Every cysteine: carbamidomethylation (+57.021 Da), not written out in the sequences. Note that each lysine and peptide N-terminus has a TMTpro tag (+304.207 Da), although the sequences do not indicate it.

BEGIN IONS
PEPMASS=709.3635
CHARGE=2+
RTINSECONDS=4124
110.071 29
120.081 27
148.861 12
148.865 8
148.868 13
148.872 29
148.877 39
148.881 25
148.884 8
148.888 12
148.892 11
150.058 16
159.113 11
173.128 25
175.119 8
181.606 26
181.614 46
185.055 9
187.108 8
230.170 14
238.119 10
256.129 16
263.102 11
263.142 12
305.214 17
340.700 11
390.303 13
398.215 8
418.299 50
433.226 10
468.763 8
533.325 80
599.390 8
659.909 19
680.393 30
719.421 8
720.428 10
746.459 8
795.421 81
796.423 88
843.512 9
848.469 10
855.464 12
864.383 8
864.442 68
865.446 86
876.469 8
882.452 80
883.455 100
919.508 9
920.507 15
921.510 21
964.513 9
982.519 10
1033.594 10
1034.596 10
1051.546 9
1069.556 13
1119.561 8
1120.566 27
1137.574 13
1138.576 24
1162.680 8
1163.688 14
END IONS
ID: IDFDSVSSIM [99%]
Mods: only the fixed ones
Monoisotopic mass: 1416.7131 Da
Cleavages seen: 7 of 9
Protein match: Eukaryotic translation initiation factor 3 subunit K (EIF3K, Q9UBQ5)
Position in protein: 205-214
Organism: Homo sapiens
Observed mass: 1416.712 Da
Peptide ends: one end was not made by the enzyme
Order not fixed by the main ion series: V6-S8
Peak annotations:
m/z 795.421: b4
m/z 533.325: b2
m/z 882.452: b5
m/z 864.442: b5-H2O
m/z 418.299: b1
m/z 680.393: b3
m/z 120.081: Imm-F
m/z 305.214: cleaved tag
m/z 150.058: y1
m/z 1137.574: b8-H2O
m/z 390.303: a1
m/z 263.142: y2

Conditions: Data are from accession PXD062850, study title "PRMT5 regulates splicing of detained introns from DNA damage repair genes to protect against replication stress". Species sampled: Homo sapiens. Experimental condition: material: Merkel cell carcinoma cells. Digestion enzyme: trypsin. How were the spectra acquired? On Orbitrap Eclipse, using HCD.